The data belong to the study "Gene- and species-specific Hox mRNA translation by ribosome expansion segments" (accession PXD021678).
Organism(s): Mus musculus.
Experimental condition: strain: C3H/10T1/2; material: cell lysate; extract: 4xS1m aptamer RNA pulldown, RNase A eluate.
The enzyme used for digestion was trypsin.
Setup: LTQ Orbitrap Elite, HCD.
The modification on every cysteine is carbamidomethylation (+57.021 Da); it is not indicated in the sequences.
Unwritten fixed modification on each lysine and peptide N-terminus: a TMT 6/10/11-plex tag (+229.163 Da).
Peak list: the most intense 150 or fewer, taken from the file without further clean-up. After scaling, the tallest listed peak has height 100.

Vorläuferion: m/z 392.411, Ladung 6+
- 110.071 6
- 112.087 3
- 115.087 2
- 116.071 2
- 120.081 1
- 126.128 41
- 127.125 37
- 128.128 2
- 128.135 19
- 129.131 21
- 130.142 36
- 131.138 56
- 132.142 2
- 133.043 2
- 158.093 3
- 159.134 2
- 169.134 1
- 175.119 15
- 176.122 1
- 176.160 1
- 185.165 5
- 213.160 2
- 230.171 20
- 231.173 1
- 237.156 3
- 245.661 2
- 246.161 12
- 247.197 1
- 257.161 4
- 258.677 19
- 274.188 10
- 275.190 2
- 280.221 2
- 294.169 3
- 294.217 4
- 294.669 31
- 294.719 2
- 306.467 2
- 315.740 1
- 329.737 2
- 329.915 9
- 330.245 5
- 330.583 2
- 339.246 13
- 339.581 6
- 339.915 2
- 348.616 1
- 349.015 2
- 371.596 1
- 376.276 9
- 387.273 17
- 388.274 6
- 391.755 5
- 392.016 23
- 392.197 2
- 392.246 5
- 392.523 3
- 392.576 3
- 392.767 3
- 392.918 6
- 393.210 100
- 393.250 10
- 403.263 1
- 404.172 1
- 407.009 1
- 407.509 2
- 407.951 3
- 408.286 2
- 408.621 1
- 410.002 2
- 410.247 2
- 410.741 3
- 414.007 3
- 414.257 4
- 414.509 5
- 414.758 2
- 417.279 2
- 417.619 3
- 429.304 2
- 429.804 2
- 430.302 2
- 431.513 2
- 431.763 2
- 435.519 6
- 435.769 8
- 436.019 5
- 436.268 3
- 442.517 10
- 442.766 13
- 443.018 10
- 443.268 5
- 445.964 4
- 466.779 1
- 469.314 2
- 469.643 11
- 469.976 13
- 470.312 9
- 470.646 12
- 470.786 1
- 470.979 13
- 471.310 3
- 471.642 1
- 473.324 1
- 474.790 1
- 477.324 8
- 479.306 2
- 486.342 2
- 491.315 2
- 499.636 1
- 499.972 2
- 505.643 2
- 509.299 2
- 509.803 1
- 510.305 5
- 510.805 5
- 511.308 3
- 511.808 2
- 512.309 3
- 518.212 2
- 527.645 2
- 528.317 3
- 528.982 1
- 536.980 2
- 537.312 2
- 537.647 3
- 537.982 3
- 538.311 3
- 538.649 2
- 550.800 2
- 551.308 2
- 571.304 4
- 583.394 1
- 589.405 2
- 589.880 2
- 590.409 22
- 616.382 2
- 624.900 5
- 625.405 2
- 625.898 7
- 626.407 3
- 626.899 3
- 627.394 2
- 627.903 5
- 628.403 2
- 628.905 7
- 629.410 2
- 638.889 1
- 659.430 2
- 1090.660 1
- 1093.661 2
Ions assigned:
- 175.119: y1
- 274.188: y2
- 387.273: y3
- 486.342: y4
- 583.394: y5
- 470.786: y8 2+
- 550.800: y9 2+
- 294.217: b1 2+
- 329.737: b2 2+
- 339.246: b3 3+
- 371.596: b4 3+
- 417.279: b5 3+
- 499.636: b7 3+
- 158.093: y1-NH3
- 257.161: y2-NH3
- 469.314: y4-NH3
- 110.071: imm H
- 112.087: imm R-NH3
- 133.043: imm C(cam)
- 230.171: tag ion
- 126.128: reporter ion
- 127.125: reporter ion
- 128.128: reporter ion
- 128.135: reporter ion
- 129.131: reporter ion
- 130.142: reporter ion
- 131.138: reporter ion
- 132.142: reporter ion isotope
- 176.122: y1 isotope
- 231.173: tag ion isotope
- 275.190: y2 isotope
- 294.719: b1 2+ isotope
- 339.581: b3 3+ isotope
- 339.915: b3 3+ 2nd isotope
- 388.274: y3 isotope
- 499.972: b7 3+ isotope
First choice: KAKPHCSRNPVLVR
P(correct): 99%
Modifications: only the fixed ones
Molecular formula: C95[13C]12H184N29[15N]3O24S
Calculated mass: 2348.4196 Da
Cleavages seen: 12 of 13
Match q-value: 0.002
Protein: Large ribosomal subunit protein eL6 (Rpl6, P47911)
Location: 46-59
Taxon: Mus musculus
Measured neutral mass: 2348.422 Da